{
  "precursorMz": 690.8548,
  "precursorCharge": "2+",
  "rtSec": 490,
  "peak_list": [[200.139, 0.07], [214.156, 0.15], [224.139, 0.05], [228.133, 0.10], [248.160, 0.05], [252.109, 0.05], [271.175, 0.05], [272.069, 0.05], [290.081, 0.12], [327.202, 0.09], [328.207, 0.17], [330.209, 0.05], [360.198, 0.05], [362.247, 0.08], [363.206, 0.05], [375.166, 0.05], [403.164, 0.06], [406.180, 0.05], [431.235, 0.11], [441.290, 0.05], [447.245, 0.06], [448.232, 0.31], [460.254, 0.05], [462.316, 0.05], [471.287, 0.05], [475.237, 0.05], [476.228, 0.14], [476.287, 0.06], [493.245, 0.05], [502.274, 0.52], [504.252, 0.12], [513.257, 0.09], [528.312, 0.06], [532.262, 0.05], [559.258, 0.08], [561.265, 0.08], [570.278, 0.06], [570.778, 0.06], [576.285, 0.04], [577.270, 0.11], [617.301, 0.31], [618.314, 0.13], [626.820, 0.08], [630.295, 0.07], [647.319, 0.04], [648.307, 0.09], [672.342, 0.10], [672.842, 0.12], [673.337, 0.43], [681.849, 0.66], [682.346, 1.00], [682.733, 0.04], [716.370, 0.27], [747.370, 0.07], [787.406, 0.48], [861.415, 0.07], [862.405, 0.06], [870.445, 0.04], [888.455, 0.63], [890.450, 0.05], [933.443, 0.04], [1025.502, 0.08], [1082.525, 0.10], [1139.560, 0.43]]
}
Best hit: QIGGHTAVDAAAGGR - 99%
Modifications: none | Elemental formula: C56H93N21O20 | Calculated monoisotopic mass: 1379.6906 Da | Explained intensity: 72% | Bonds covered: 11 of 14 | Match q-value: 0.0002 | Source protein: Gloverin-like (LOC113517245, A0A6J1WQI3) | Organism: Galleria mellonella | Observed mass: 1379.695 Da | Residues whose order the peaks leave open: A12-R15
Assigned peaks: 214.156 = a2, 224.139 = b2-H2O, 228.133 = internal IGG, 252.109 = internal GGH, 271.175 = a3, 360.198 = y4, 431.235 = y5, 475.237 = b5-H2O, 476.228 = b5-NH3, 493.245 = b5, 502.274 = y6, 504.252 = y11-H2O^2+, 513.257 = y11^2+, 561.265 = y13-H2O^2+, 570.278 = y13^2+, 570.778 = y13^2+ 13C, 576.285 = b6-H2O, 577.270 = b6-NH3, 617.301 = y7, 618.314 = y14-NH3^2+, 626.820 = y14^2+, 647.319 = b7-H2O, 648.307 = b7-NH3, 681.849 = parent-H2O^2+, 682.346 = parent-NH3^2+, 716.370 = y8, 747.370 = b8-NH3, 787.406 = y9, 861.415 = b9-H2O, 862.405 = b9-NH3, 870.445 = y10-H2O, 888.455 = y10, 933.443 = b10-NH3, 1025.502 = y11, 1082.525 = y12, 1139.560 = y13

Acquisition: Sampled organism(s): Galleria mellonella. Sample details: material: saliva; time: larva; medium: beeswax. Proteins were proteolysed with trypsin. Instrument used: Q Exactive HF.